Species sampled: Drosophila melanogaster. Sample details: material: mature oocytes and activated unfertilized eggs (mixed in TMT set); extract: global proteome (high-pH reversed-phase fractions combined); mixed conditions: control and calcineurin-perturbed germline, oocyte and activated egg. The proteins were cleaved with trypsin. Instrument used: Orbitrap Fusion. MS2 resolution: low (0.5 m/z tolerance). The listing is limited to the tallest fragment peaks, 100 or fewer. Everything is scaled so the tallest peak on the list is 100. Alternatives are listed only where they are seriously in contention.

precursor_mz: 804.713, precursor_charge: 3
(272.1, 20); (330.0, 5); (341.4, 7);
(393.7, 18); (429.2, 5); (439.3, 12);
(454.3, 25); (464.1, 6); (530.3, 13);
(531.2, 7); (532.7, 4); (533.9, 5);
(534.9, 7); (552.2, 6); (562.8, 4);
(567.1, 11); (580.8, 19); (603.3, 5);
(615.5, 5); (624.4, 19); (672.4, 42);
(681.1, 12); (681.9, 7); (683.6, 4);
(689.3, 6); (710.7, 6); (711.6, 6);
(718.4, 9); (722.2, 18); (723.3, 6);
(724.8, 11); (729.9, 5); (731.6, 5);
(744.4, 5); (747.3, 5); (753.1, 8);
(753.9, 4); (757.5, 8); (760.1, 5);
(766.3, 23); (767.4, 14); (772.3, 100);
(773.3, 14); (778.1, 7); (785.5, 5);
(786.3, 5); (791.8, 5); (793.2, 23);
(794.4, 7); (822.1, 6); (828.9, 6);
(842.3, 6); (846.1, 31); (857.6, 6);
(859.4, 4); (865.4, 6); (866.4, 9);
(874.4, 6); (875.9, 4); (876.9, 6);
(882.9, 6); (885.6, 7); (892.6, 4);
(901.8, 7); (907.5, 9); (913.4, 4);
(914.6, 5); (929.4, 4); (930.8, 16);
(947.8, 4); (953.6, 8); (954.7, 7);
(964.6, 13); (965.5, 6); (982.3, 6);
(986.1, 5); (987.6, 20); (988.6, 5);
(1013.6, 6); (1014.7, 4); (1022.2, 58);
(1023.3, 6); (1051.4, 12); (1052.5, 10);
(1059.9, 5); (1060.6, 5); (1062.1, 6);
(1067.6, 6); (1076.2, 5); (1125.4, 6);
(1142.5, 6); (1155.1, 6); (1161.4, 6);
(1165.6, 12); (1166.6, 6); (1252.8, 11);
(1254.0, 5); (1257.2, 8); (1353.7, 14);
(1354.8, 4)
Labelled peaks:
272.1	y2
439.3	y3
552.2	y4
722.2	y6
907.5	y8
964.6	y9
1051.4	y10
1165.6	y11
1252.8	y12
1353.7	y13
672.4	b4
393.7	b6++
857.6	b7
530.3	b9++
580.8	b10++
681.1	b12++
724.8	b13++
846.1	b16++
987.6	b19++
341.4	y3-H3PO4
866.4	y9-H3PO4
953.6	y10-H3PO4
1067.6	y11-H3PO4
1022.2	b20-H3PO4++
454.3	y4-H3PO4 or y8++
624.4	y6-H3PO4 or b11++
793.2	y7 or y17-H3PO4++
772.3	parent-H3PO4+++
723.3	y6 isotope
965.5	y9 isotope
1052.5	y10 isotope
1166.6	y11 isotope
1254.0	y12 isotope
1354.8	y13 isotope
Interpretation: [TMT6plex]-AYAHGGASDTSNSGNAGILS[Phospho]PR, almost certain, 99%
Intensity explained: 58%
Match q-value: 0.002
Species: Drosophila melanogaster
Neutral mass: 2411.117 Da